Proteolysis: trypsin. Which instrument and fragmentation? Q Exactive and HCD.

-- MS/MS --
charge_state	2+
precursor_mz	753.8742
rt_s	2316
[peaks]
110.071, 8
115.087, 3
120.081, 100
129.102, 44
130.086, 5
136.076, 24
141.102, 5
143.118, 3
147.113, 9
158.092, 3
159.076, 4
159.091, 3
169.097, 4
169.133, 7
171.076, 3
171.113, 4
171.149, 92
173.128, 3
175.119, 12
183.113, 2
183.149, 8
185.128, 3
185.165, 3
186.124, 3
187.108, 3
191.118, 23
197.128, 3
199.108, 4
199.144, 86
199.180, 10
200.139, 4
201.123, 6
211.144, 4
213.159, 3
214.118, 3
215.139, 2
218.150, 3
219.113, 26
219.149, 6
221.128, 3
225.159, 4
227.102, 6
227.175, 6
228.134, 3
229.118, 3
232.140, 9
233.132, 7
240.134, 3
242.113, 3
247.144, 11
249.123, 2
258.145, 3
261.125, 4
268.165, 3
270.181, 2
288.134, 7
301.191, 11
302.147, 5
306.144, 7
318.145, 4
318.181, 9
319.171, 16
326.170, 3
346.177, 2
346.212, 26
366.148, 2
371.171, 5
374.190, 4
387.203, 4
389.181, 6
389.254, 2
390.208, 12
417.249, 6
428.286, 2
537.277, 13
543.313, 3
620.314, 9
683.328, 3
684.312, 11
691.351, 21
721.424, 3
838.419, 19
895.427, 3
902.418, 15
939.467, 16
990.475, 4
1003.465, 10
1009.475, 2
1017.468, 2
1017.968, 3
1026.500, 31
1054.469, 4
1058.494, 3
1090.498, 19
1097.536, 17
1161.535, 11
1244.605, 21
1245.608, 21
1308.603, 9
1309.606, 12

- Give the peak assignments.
  175.12 = y1; 232.14 = y2; 319.17 = y3; 390.21 = y4; 537.28 = y5; 684.31 = y6; 902.42 = y8; 1003.47 = y9; 1090.50 = y10; 1161.54 = y11; 1308.60 = y12; 199.14 = b2; 346.21 = b3; 417.25 = b4; 158.09 = y1-NH3; 302.15 = y3-NH3; 620.31 = y6-CH4SO; 691.35 = y7-CH4SO; 838.42 = y8-CH4SO; 939.47 = y9-CH4SO; 1026.50 = y10-CH4SO; 1097.54 = y11-CH4SO; 1244.61 = y12-CH4SO; 171.15 = a2; 389.25 = a4; 159.08 = int(AS); 191.12 = int(FA-CO); 219.11 = int(FA); 219.15 = int(VF-CO); 221.13 = int(TF-CO); 247.14 = int(VF); 249.12 = int(TF); 288.13 = int(FAS-H2O); 306.14 = int(FAS); 318.18 = int(VFA); 366.15 = int(FAM[+15.9949]); 120.08 = F immonium; 1245.61 = y12-CH4SO 13C; 1309.61 = y12 13C

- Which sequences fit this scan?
  VVFASTFAM[+15.9949]FASGR
ID confidence: near certain